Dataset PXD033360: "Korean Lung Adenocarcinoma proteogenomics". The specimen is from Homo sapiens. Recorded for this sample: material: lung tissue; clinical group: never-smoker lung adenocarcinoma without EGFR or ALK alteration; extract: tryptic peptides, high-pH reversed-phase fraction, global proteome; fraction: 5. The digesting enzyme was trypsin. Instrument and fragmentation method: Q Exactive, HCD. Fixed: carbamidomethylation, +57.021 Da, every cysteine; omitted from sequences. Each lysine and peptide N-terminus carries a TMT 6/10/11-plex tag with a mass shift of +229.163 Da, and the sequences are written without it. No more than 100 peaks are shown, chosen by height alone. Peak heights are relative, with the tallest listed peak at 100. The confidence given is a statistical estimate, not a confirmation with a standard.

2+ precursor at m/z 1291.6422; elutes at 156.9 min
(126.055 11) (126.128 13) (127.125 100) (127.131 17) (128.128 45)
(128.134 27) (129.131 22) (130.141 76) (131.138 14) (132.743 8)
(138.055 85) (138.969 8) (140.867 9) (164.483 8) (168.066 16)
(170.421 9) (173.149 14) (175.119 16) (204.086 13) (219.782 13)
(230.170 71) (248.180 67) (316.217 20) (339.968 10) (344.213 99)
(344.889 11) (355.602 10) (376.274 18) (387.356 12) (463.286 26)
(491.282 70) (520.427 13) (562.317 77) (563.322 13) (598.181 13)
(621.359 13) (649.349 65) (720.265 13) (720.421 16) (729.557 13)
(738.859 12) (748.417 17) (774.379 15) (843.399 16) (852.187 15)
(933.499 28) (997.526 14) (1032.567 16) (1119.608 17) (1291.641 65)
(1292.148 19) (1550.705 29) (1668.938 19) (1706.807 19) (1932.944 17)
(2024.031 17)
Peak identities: 175.119 = y1; 843.399 = y7; 1550.705 = y14; 1706.807 = y16; 344.213 = b1; 491.282 = b2; 562.317 = b3; 649.349 = b4; 748.417 = b5; 933.499 = b7; 1032.567 = b8; 1119.608 = b9; 316.217 = a1; 463.286 = a2; 621.359 = a4; 720.421 = a5; 1291.641 = precursor++; 230.170 = tag ion; 126.128 = tag reporter; 127.125 = tag reporter; 127.131 = tag reporter; 128.128 = tag reporter; 128.134 = tag reporter; 129.131 = tag reporter; 130.141 = tag reporter; 131.138 = tag reporter; 563.322 = b3 isotope; 1292.148 = precursor++ isotope
ID: NFASVQGVSLESGSFPSYSAYR
Est. probability: 0.99
Modifications: only the fixed ones; Chemical formula: C113[13C]4H173N28[15N]O37; Mass error: +1.8 ppm; Explained intensity: 68%; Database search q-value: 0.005; Protein match: Collagen alpha-1(XII) chain (COL12A1, Q99715); Protein's organism: Homo sapiens; Precursor neutral mass: 2581.270 Da; Order not shown by the fragments: L10-F15, P16-Y21